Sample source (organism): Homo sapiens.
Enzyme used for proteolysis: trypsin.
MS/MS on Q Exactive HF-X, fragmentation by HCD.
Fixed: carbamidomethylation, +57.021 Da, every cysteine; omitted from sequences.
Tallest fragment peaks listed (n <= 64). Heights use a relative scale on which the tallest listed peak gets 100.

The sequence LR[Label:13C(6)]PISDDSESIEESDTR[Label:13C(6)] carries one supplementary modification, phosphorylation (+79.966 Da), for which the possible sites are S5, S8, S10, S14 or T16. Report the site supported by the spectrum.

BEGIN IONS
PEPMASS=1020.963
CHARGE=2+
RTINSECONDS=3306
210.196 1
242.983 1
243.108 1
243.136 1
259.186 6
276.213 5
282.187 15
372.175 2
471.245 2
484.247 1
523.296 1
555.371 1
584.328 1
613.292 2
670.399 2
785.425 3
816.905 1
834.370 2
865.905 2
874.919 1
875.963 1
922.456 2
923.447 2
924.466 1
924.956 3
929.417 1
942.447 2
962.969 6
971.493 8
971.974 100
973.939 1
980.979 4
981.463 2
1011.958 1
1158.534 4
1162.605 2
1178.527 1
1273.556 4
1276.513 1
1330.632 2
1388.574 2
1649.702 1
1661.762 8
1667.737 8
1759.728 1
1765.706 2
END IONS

Judged by y10 at 1158.534, y11 at 1273.556 and y12 at 1388.574, the fit is to S5 and not to S8. Take y10 at 1158.534, y11 at 1273.556 and y12 at 1388.574: this evidence fits S5 and not S10. Evidence: y5 at 613.292, y10 at 1158.534 and y11 at 1273.556. Fits S5. Does not fit S14. With the modification at S5, the peptide reads LR[Label:13C(6)]PIS[Phospho]DDSESIEESDTR[Label:13C(6)].

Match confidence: very strong
Labelled peaks:
243.14  int IE
259.19  b2-NH3
276.21  b2
282.19  y2
372.18  int IEE
484.25  y4
555.37  b5-H3PO4
613.29  y5
670.40  b6-H3PO4
785.43  b7-H3PO4
834.37  y15-H3PO4(2+)
942.45  y8
971.97  prec-H3PO4(2+)
1011.96  prec-H2O(2+)
1158.53  y10
1273.56  y11
1330.63  b12-H3PO4
1388.57  y12
1661.76  b15-H3PO4
1667.74  y15-H3PO4
1759.73  b15
1765.71  y15